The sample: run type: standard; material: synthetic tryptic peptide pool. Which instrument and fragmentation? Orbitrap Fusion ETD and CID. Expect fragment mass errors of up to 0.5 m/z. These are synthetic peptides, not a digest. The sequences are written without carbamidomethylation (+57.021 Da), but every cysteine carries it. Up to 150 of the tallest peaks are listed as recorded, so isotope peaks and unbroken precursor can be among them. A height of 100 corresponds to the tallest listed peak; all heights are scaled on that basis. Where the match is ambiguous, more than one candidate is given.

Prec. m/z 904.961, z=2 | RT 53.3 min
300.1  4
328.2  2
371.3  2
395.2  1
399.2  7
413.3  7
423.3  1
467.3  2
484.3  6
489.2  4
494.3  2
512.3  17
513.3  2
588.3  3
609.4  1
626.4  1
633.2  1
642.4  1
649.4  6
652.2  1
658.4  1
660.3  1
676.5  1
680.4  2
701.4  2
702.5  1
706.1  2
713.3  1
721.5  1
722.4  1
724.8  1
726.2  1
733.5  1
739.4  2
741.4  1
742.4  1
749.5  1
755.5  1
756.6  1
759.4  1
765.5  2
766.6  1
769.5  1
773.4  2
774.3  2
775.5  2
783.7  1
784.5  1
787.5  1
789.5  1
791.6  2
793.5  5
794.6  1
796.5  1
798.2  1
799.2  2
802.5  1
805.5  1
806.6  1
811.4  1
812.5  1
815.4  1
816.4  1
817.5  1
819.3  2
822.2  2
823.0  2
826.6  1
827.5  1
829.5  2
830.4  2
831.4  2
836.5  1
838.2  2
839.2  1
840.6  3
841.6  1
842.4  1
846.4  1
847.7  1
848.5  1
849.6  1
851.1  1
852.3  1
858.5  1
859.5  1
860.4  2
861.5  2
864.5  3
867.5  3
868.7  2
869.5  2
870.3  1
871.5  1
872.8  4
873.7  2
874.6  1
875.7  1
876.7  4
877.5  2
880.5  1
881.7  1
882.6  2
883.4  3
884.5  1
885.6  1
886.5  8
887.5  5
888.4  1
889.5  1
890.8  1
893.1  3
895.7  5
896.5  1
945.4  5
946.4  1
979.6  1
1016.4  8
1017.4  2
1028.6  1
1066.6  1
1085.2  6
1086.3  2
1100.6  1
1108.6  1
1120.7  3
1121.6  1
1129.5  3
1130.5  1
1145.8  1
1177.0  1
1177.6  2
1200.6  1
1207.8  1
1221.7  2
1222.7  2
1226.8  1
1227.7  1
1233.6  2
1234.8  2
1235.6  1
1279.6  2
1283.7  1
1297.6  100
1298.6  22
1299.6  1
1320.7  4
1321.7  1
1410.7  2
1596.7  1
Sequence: LVDAIPALADELVM(+15.99)EHG
ID confidence: almost certain
Runners-up: none close
Chemical formula: C79H129N19O27S
Measured neutral mass: 1807.907 Da
Termini: one end was not made by the enzyme
Annotation: 489.2 -> y4; 588.3 -> y5; 701.4 -> y6; 830.4 -> y7; 945.4 -> y8; 1016.4 -> y9; 1129.5 -> y10; 1297.6 -> y12; 649.4 -> y12(2+); 1410.7 -> y13; 706.1 -> y13(2+); 328.2 -> b3; 399.2 -> b4; 512.3 -> b5; 680.4 -> b7; 793.5 -> b8; 864.5 -> b9; 1221.7 -> b12; 1320.7 -> b13; 1279.6 -> y12-H2O; 300.1 -> a3; 484.3 -> a5; 513.3 -> b5 M+1; 794.6 -> b8 M+1; 831.4 -> y7 M+1; 946.4 -> y8 M+1; 1017.4 -> y9 M+1; 1130.5 -> y10 M+1; 1222.7 -> b12 M+1; 1298.6 -> y12 M+1; 1321.7 -> b13 M+1